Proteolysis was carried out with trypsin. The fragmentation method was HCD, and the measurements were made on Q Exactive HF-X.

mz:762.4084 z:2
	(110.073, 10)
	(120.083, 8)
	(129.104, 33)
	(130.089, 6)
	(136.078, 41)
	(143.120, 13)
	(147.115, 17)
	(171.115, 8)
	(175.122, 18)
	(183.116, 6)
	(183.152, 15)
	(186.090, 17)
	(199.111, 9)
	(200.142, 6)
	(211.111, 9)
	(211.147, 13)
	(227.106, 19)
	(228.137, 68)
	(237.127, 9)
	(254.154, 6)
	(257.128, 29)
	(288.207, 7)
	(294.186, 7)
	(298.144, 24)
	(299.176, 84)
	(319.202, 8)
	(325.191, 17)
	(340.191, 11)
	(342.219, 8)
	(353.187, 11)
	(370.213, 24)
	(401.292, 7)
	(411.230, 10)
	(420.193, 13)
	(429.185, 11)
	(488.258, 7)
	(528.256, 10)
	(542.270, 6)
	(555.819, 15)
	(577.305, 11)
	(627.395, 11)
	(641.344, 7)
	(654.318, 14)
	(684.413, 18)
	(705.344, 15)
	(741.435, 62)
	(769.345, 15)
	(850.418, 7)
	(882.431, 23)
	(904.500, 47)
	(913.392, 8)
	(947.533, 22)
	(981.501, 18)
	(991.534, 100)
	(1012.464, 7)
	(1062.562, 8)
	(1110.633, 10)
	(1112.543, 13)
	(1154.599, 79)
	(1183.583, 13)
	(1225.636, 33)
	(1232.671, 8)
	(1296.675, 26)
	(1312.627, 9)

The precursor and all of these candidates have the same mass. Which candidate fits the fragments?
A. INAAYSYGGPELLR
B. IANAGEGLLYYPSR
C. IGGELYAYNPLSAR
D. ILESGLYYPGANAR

INAAYSYGGPELLR, option A. b and y ions matched to peaks: 14 for A, 5 for B, 4 for C and 2 for D.

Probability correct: 99%
Marked peaks:
- 136.078: Y immonium
- 175.122: y1+
- 186.090: internal-NA
- 199.111: internal-PE-CO
- 200.142: a2+
- 211.111: b2-NH3+
- 227.106: internal-PE
- 228.137: b2+
- 257.128: internal-NAA
- 288.207: y2+
- 299.176: b3+
- 340.191: internal-PEL
- 342.219: a4+
- 353.187: b4-NH3+
- 370.213: b4+
- 401.292: y3+
- 420.193: internal-NAAY
- 627.395: y5+
- 684.413: y6+
- 741.435: y7+
- 904.500: y8+
- 991.534: y9+
- 1154.599: y10+
- 1225.636: y11+
- 1296.675: y12+